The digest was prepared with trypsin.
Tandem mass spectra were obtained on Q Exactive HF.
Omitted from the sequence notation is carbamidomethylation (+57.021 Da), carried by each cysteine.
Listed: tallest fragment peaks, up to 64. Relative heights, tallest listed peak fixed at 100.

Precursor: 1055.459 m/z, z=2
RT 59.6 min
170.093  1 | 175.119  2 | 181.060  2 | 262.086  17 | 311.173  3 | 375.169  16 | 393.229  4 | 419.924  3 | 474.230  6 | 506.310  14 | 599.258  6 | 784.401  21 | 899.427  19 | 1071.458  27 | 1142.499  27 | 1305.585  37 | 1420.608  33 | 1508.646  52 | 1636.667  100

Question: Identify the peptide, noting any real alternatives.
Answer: NM[+15.9949]LVESDYAGDDYDLFAR [secure]

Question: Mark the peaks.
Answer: y1 at 175.119, b2 at 262.086, b3-CH4SO at 311.173, b3 at 375.169, y3 at 393.229, b4 at 474.230, y4 at 506.310, y6 at 784.401, y7 at 899.427, y9 at 1071.458, y10 at 1142.499, y11 at 1305.585, y12 at 1420.608, y14 at 1636.667